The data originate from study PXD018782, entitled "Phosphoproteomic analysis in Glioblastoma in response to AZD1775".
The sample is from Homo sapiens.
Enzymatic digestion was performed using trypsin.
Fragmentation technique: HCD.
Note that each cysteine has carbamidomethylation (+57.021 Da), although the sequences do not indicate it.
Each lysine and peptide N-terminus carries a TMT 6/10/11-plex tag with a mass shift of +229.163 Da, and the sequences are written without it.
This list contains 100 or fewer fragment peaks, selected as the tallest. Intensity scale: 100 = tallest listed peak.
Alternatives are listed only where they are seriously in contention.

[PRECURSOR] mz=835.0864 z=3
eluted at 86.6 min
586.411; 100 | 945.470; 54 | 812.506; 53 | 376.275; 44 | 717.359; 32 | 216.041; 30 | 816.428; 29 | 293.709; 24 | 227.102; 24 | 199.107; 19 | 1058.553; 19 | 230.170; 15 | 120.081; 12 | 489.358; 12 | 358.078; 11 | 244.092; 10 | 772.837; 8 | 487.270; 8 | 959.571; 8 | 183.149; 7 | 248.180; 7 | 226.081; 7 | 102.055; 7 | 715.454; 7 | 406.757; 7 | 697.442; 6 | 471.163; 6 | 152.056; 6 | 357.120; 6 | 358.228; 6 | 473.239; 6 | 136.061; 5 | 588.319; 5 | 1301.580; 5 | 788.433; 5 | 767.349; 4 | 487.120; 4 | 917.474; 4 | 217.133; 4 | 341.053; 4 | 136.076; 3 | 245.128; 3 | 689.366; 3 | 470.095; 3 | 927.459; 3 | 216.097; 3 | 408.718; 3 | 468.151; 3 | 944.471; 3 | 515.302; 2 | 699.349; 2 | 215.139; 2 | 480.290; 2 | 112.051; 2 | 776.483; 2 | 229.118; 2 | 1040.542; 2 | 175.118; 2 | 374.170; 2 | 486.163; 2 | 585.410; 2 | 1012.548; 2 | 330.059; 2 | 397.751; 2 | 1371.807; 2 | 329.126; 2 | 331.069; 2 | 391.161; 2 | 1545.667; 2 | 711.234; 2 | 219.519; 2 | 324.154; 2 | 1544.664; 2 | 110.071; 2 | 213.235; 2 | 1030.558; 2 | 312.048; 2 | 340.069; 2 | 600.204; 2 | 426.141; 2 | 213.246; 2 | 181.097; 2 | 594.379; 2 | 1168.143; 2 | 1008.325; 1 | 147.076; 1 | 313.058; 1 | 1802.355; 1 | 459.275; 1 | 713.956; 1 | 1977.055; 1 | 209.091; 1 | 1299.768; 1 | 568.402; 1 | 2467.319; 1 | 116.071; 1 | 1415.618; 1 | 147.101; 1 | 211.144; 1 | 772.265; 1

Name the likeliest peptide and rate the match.
- QETEVELY(+79.97)NEFPEPIK | firm, 99%

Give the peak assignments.
102.055 Imm-E | 120.081 Imm-F | 136.076 Imm-Y | 183.149 int. PI-CO | 199.107 int. PE-CO | 209.091 int. PE-H2O | 211.144 int. PI | 216.041 Imm-Y(ph) | 216.097 int. NE-CO | 217.133 int. FP-CO | 226.081 int. NE-H2O | 227.102 int. PE | 229.118 int. EV | 230.170 intact tag | 244.092 int. NE | 245.128 int. FP | 293.709 y3 2+ | 324.154 int. PEP | 329.126 int. LY(+79.97)-CO | 357.120 int. LY(+79.97) | 358.078 int. Y(+79.97)N | 358.228 b1 | 374.170 int. EFP | 376.275 y1 | 391.161 int. NEF | 397.751 y5-H2O 2+ | 406.757 y5 2+ | 459.275 a2 | 468.151 int. ELY(+79.97)-H2O | 471.163 int. LY(+79.97)N | 480.290 y6 2+ | 486.163 int. ELY(+79.97) | 487.120 int. Y(+79.97)NE | 487.270 b2 | 489.358 y2 | 568.402 y3-H2O | 586.411 y3 | 588.319 b3 | 600.204 int. ELY(+79.97)N | 689.366 a4 | 697.442 y4-H2O | 699.349 b4-H2O | 715.454 y4 | 717.359 b4 | 788.433 a5 | 812.506 y5 | 816.428 b5 | 917.474 a6 | 927.459 b6-H2O | 945.470 b6 | 959.571 y6 | 1030.558 a7 | 1040.542 b7-H2O | 1058.553 b7 | 1301.580 b8 | 1415.618 b9 | 1544.664 b10 | 1545.667 b10 13C

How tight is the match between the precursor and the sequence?
The theoretical m/z is 835.0852, which gives an error of +1.5 ppm.

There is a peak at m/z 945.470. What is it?
m/z: 945.470 | Ion: b6 | Description: the first 6 residues (QETEVE), charge 1+

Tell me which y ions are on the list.
y1, y2, y3, y4, y5 and y6.